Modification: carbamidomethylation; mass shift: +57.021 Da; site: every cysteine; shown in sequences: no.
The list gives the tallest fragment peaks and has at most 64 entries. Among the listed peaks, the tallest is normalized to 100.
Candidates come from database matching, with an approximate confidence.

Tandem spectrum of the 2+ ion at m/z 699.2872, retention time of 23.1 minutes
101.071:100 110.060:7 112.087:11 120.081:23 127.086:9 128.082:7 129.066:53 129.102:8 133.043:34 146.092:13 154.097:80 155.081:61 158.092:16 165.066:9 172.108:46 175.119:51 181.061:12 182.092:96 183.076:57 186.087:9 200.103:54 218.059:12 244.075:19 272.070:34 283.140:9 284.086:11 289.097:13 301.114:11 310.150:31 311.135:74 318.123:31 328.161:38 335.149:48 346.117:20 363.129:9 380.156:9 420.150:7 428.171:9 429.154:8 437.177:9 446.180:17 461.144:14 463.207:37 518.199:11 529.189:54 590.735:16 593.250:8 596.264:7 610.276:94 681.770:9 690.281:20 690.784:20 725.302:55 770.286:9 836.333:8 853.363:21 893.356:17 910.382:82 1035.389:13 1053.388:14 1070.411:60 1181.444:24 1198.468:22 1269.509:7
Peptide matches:
1. QAQCGQDFQCR [99%]
Mods: only the fixed ones; Chemical formula: C54H84N20O20S2; Calculated monoisotopic mass: 1396.5612 Da; Error: -1.0 ppm; Matched intensity: 74%; Backbone bonds with an ion: 10 of 10; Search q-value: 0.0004; From protein: Complement component C8 alpha chain (C8a, Q8K182); Protein's organism: Mus musculus; Order taken from the database: none
Fragment annotation:
a1	101.071
imm. R-NH3	112.087
imm. F	120.081
imm. C(cam)	133.043
y1-NH3	158.092
a2	172.108
y1	175.119
b2-H2O	182.092
b2-NH3	183.076
int GQ	186.087
b2	200.103
int CG	218.059
int QC	289.097
int GQD	301.114
b3-H2O	310.150
b3-NH3	311.135
y2-NH3	318.123
b3	328.161
y2	335.149
int QCG	346.117
y3-NH3	446.180
int CGQD	461.144
y3	463.207
y9-H2O²⁺	590.735
y4-NH3	593.250
y4	610.276
parent-H2O²⁺	690.281
parent-H2O²⁺ 13C	690.784
y5	725.302
b7-H2O	770.286
y6-NH3	836.333
y6	853.363
y7-NH3	893.356
y7	910.382
y8-NH3	1053.388
y8	1070.411
y9-NH3	1181.444
y9	1198.468
y10	1269.509

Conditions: This one is from Mus musculus. Conditions of this sample: strain: CD1; material: plasma; extract: heparin-bound fraction; health: normal pancreas. Proteins were subjected to digestion with trypsin. Tandem mass spectra were obtained on Q Exactive.